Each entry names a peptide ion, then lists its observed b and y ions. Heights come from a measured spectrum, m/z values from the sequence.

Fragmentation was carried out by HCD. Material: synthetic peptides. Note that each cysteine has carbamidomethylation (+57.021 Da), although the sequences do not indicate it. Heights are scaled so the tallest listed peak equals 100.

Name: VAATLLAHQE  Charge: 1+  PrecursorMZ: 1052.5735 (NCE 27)
171.113:1[b2]  242.150:1[b3]  276.119:11[y2]
343.198:4[b4]  413.178:100[y3]  456.282:10[b5]
484.215:44[y4]  569.366:12[b6]  597.299:23[y5]
640.403:18[b7]  710.383:10[y6]  777.462:49[b8]
811.431:6[y7]  882.468:8[y8]  905.520:45[b9]
953.505:3[y9]

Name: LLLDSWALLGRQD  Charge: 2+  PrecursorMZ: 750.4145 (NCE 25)
134.045:1[y1]  227.175:62[b2]  262.103:13[y2]
340.259:12[b3]  418.204:15[y3]  455.286:16[b4]
475.226:100[y4]  479.759:1[y8(2+)]  523.275:1[y9(2+)]
542.318:8[b5]  588.310:52[y5]  619.866:7[b11(2+)]
637.330:14[y11(2+)]  683.896:8[b12(2+)]  693.872:3[y12(2+)]
701.394:48[y6]  728.398:10[b6]  772.431:58[y7]
799.435:22[b7]  912.519:17[b8]  958.510:27[y8]
1025.603:9[b9]  1045.542:24[y9]  1082.625:2[b10]
1160.569:35[y10]  1238.726:12[b11]  1273.654:33[y11]
1386.738:1[y12]

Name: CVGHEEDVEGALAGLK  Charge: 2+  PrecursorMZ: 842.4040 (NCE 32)
147.113:50[y1]  260.106:15[b2]  260.197:25[y2]
317.128:16[b3]  317.218:71[y3]  388.255:55[y4]
454.187:36[b4]  501.340:32[y5]  556.719:35[b10(2+)]
583.229:44[b5]  592.238:31[b11(2+)]  629.398:57[y7]
684.344:63[y13(2+)]  712.272:12[b6]  712.854:91[y14(2+)]
758.441:23[y8]  762.389:12[y15(2+)]  827.299:36[b7]
857.509:32[y9]  926.367:19[b8]  972.536:27[y10]
1055.410:20[b9]  1101.579:58[y11]  1112.431:13[b10]
1183.468:62[b11]  1230.621:100[y12]  1296.552:23[b12]
1367.590:15[b13]

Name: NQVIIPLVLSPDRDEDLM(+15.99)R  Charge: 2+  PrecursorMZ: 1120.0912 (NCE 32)
175.119:35[y1]  243.109:64[b2]  342.177:100[b3]
435.238:46[y3]  455.261:79[b4]  550.265:7[y4]
568.345:14[b5]  679.308:18[y5]  836.422:11[y14(2+)]
892.964:8[y15(2+)]  950.436:13[y7]  1560.874:19[b14]
1574.784:7[y13]  1671.837:11[y14]  1804.944:37[b16]

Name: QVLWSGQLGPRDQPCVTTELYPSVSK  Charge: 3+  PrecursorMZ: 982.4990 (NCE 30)
147.113:3[y1]  228.134:54[b2]  234.145:17[y2]
333.213:8[y3]  341.218:34[b3]  420.245:3[y4]
517.298:100[y5]  527.298:2[b4]  614.330:5[b5]
671.351:2[b6]  680.361:26[y6]  740.871:5[y13(2+)]
793.445:11[y7]  799.410:3[b7]  911.457:2[b16(2+)]
922.488:8[y8]  940.465:2[y16(2+)]  988.991:8[y17(2+)]
1017.502:21[y18(2+)]  1023.536:10[y9]  1074.044:2[y19(2+)]
1124.583:15[y10]  1166.584:11[y21(2+)]  1210.100:17[y22(2+)]
1223.652:5[y11]  1303.139:6[y23(2+)]  1359.681:5[y24(2+)]
1465.755:2[b13]  1480.735:6[y13]

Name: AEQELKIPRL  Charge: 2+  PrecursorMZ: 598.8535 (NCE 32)
132.102:1[y1]  201.087:31[b2]  288.203:3[y2]
313.721:3[y5(2+)]  329.146:29[b3]  370.263:3[y6(2+)]
385.256:87[y3]  434.784:4[y7(2+)]  458.188:37[b4]
498.340:66[y4]  498.814:30[y8(2+)]  533.306:6[b9(2+)]
563.335:19[y9(2+)]  571.272:13[b5]  626.435:100[y5]
699.367:2[b6]  739.519:79[y6]  812.451:17[b7]
868.561:62[y7]  996.620:39[y8]

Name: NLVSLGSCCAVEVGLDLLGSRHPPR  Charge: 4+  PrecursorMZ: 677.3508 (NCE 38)
175.119:30[y1]  228.134:63[b2]  327.203:34[b3]
369.224:30[y3]  506.283:15[y4]  516.807:54[y9(2+)]
574.320:10[y10(2+)]  630.862:15[y11(2+)]  659.373:96[y12(2+)]
708.907:71[y13(2+)]  773.428:100[y14(2+)]  822.963:62[y15(2+)]
858.481:50[y16(2+)]  938.497:42[y17(2+)]  1018.512:18[y18(2+)]
1090.539:36[y20(2+)]

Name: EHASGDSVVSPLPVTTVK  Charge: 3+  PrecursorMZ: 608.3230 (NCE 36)
147.113:5[y1]  246.181:3[y2]  267.109:26[b2]
322.703:10[y6(2+)]  338.146:19[b3]  342.633:2[b7(2+)]
347.229:7[y3]  379.245:1[y7(2+)]  392.167:1[b8(2+)]
425.178:4[b4]  427.771:5[y8(2+)]  441.701:1[b9(2+)]
448.277:19[y4]  471.287:2[y9(2+)]  482.199:3[b5]
485.217:1[b10(2+)]  547.345:4[y5]  597.226:12[b6]
644.398:100[y6]  684.258:42[b7]  757.482:11[y7]
783.327:39[b8]  854.535:38[y8]  882.395:7[b9]
941.567:28[y9]  969.427:1[b10]  1040.635:6[y10]

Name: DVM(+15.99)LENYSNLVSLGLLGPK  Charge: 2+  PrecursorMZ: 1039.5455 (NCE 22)
215.103:2[b2]  244.166:5[y2]  301.187:45[y3]
362.138:45[b3]  414.271:14[y4]  475.222:33[b4]
527.355:11[y5]  584.377:53[y6]  604.265:38[b5]
697.461:14[y7]  718.308:15[b6]  784.493:100[y8]
858.980:3[y16(2+)]  881.371:48[b7]  883.561:48[y9]
932.498:35[y17(2+)]  968.403:11[b8]  996.645:18[y10]
1110.688:26[y11]  1195.530:39[b10]  1197.720:82[y12]
1294.598:36[b11]  1360.783:41[y13]  1381.630:4[b12]
1474.826:62[y14]  1494.714:9[b13]  1603.869:27[y15]
1716.953:17[y16]  1777.904:5[b16]

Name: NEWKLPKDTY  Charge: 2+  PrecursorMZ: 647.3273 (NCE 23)
182.081:63[y1]  244.093:65[b2]  283.129:29[y2]
430.172:52[b3]  525.785:97[y8(2+)]  623.304:100[y5]
671.351:73[b5]  736.388:58[y6]  864.483:54[y7]
1050.562:50[y8]

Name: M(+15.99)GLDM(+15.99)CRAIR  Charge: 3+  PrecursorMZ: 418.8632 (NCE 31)
175.119:54[y1]  205.064:5[b2]  258.174:5[y4(2+)]
288.203:3[y2]  338.190:27[y5(2+)]  359.240:20[y3]
411.707:52[y6(2+)]  469.221:100[y7(2+)]  525.763:22[y8(2+)]
554.273:41[y9(2+)]

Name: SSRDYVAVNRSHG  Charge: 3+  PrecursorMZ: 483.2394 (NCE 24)
213.098:15[y2]  335.175:41[y6(2+)]  354.669:21[b6(2+)]
370.694:60[y7(2+)]  390.188:24[b7(2+)]  439.722:11[b8(2+)]
446.199:19[b4]  456.231:11[y4]  501.759:22[y9(2+)]
570.274:100[y5]  574.794:13[b10(2+)]  609.263:64[b5]
618.310:51[b11(2+)]  669.343:63[y6]  708.331:57[b6]
740.380:95[y7]  779.368:69[b7]